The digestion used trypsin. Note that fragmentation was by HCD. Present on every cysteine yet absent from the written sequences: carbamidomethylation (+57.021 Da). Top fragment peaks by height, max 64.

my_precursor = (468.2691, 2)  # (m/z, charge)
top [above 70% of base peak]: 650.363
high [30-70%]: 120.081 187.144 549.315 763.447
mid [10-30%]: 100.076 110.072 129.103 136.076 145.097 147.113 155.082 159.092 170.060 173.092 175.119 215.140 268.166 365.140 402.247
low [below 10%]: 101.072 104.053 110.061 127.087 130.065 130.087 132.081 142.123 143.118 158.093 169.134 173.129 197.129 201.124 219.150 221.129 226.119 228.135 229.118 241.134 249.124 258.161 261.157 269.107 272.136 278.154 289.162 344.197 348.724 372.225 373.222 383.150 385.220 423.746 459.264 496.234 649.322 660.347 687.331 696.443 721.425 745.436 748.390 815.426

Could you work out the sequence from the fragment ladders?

A precursor at m/z 468.2691 with charge 2+ means a neutral mass of 934.524 Da.

Start at 19.018 (water plus a proton) and follow the y series from the C-terminus:
y1 175.119: +156.101 = R
y2 289.162: +114.043 = N
y3 402.247: +113.085 = L/I
y4 549.315: +147.068 = F
y5 650.363: +101.048 = T
y6 763.447: +113.084 = L/I
MH+ exceeds the last y ion by 172.08, corresponding to maybe A + T; order not shown

Partial sequence: [gap 172.08]LTFLNR. Leu and Ile weigh the same, so both are written L.

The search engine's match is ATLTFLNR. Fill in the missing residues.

Gap 172.08 -> AT (172.085)
Total: 934.524 Da calculated, 934.524 Da from the precursor.

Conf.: 99%
Peak identities: 120.081 (imm(F)); 145.097 (a2); 155.082 (b2-H2O); 158.093 (y1-NH3); 173.092 (b2); 175.119 (y1); 187.144 (int. TL-CO); 197.129 (int. TL-H2O); 215.140 (int. TL); 221.129 (int. TF-CO); 228.135 (int. LN); 249.124 (int. TF); 268.166 (b3-H2O); 272.136 (y2-NH3); 289.162 (y2); 373.222 (y6-H2O²⁺); 385.220 (y3-NH3); 402.247 (y3); 423.746 (y7-H2O²⁺); 459.264 (parent-H2O²⁺); 549.315 (y4); 650.363 (y5); 745.436 (y6-H2O); 763.447 (y6)